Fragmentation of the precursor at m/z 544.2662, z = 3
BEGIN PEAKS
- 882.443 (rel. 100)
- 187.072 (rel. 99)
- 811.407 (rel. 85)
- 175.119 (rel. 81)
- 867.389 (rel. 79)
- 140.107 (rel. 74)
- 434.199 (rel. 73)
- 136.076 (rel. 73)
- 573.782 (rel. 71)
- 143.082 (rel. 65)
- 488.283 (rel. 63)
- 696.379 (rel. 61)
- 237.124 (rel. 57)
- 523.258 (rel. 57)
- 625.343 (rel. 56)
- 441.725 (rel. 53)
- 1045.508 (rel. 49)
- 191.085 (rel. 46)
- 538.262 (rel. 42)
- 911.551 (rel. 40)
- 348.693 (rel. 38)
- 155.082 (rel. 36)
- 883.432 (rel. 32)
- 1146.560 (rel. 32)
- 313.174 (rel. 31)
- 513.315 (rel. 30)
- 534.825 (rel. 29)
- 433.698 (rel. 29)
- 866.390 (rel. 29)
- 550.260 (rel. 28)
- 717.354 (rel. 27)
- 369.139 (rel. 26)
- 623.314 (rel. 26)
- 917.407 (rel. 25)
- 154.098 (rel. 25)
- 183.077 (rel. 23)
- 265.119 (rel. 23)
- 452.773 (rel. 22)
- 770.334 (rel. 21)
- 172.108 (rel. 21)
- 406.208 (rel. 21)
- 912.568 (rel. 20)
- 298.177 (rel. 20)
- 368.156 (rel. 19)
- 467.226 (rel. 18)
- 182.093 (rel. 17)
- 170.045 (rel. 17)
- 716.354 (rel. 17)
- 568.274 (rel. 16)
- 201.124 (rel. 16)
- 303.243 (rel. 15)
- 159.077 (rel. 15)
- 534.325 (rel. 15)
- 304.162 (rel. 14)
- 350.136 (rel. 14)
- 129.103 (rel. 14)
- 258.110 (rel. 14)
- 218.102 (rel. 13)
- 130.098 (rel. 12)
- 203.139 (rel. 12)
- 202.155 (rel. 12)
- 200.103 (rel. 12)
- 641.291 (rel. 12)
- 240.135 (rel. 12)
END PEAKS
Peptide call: QAGEVTYADAHK[Propionyl]ER
Confidence: high, 90%
Elemental formula: C69H107N21O25; Calculated monoisotopic mass: 1629.7747 Da; Explained intensity: 62%; Backbone bonds with an ion: 11 of 13; Taxon: Homo sapiens; Neutral mass: 1629.777 Da; Order not fixed by the main ion series: Q1-A2, G3-E4
Explained peaks:
136.076 → Y immonium
159.077 → int GE-CO
172.108 → a2
175.119 → y1
182.093 → b2-H2O
183.077 → b2-NH3
187.072 → int GE
200.103 → b2
201.124 → int VT
237.124 → int TY-CO
258.110 → int AGE
265.119 → int TY
304.162 → y2
313.174 → y4(2+)
348.693 → y5(2+)
350.136 → int YAD
368.156 → b4-H2O
369.139 → b4-NH3
406.208 → y6(2+)
441.725 → y7(2+)
467.226 → b5-H2O
488.283 → y3
523.258 → y8(2+)
538.262 → p-H2O(3+)
568.274 → b6-H2O
573.782 → y9(2+)
623.314 → y10(2+)
625.343 → y4
696.379 → y5
716.354 → y12(2+)
811.407 → y6
882.443 → y7
917.407 → b9-H2O
1045.508 → y8
1146.560 → y9

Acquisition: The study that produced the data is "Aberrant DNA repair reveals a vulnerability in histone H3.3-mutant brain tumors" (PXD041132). Species sampled: Homo sapiens. Experimental condition: strain: U2OS; material: cells (histone gel bands from total extract). The proteins underwent trypsin digestion. MS2 spectra: HCD, acquired on Q Exactive HF.